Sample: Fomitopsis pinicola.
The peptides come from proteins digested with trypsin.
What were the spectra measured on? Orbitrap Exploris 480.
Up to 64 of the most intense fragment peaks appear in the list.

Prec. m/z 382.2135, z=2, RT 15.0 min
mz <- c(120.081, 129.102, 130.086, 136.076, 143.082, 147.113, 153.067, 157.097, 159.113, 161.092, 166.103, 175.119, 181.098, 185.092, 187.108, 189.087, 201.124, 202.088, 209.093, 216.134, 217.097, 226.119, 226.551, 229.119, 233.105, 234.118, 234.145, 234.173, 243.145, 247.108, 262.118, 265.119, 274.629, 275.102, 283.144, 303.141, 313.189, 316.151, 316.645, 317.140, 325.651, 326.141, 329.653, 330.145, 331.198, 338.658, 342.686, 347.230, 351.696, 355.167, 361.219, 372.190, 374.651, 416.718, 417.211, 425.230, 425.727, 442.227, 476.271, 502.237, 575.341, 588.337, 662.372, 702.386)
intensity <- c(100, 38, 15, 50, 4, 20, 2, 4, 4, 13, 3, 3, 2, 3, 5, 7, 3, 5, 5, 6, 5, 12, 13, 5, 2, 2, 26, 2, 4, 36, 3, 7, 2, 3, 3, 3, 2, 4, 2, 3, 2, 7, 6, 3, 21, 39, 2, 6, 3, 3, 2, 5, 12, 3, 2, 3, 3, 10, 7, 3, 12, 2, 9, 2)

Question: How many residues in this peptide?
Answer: Length: 7 residues.

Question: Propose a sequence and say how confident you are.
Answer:
1. TSVEISK	very strong

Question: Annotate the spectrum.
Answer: 129.102 (y1-H2O); 234.145 (y2); 147.113 (y1); 130.086 (y1-NH3); 161.092 (a2); 575.341 (y5); 662.372 (y6); 189.087 (b2); 476.271 (y4); 216.134 (y2-H2O); 347.230 (y3); 316.151 (int(SVE))

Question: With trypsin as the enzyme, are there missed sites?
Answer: There are none.

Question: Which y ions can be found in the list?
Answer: y1, y2, y3, y4, y5 and y6.

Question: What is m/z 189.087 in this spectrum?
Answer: m/z 189.087, ion b2, the first 2 residues (TS), charge 1+.